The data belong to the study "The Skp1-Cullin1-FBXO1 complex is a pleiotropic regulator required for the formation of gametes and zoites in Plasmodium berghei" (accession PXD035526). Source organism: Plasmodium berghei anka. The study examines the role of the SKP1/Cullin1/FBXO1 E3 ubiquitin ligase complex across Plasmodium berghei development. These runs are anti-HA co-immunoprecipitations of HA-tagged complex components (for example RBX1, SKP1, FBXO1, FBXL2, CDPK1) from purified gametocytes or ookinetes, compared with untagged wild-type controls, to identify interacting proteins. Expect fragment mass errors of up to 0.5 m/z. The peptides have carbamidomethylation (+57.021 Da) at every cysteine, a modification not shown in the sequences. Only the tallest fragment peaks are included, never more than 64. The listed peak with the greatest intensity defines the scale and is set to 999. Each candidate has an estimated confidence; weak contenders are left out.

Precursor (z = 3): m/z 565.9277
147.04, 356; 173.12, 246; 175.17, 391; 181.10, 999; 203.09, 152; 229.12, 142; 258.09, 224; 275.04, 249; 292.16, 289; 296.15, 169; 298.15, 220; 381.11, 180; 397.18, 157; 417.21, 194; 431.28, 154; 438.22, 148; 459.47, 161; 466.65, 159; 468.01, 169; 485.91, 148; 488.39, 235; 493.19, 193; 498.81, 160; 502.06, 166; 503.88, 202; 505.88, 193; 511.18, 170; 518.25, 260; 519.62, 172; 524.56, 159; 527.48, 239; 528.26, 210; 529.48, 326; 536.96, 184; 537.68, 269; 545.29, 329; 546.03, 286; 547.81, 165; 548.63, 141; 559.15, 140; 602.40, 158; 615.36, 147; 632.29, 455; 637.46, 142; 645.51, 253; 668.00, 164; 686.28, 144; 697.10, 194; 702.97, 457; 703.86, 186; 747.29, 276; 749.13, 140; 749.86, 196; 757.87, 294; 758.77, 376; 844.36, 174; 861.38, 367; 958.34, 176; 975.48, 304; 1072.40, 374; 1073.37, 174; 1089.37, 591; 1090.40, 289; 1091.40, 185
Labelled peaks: 175.17 -> y1 +R; 417.21 -> y3 +NK; 518.25 -> y4 +T; 632.29 -> y5 +N; 747.29 -> y6 +D; 861.38 -> y7 +N; 431.28 -> y7²⁺; 975.48 -> y8 +N; 488.39 -> y8²⁺; 546.03 -> y9²⁺ +N(deam); 602.40 -> y10²⁺ +I; 702.97 -> y12²⁺ +NS; 292.16 -> b2 +YQ; 493.19 -> b4 +NS; 844.36 -> y7-NH3; 275.04 -> b2-NH3
Peptide: YQNSIN(deam)NNDNTNKR 0.60; or YQN(deam)SINNNDNTNKR 0.30; or YQNSINN(deam)NDNTNKR 0.10
Precursor neutral mass: 1694.761 Da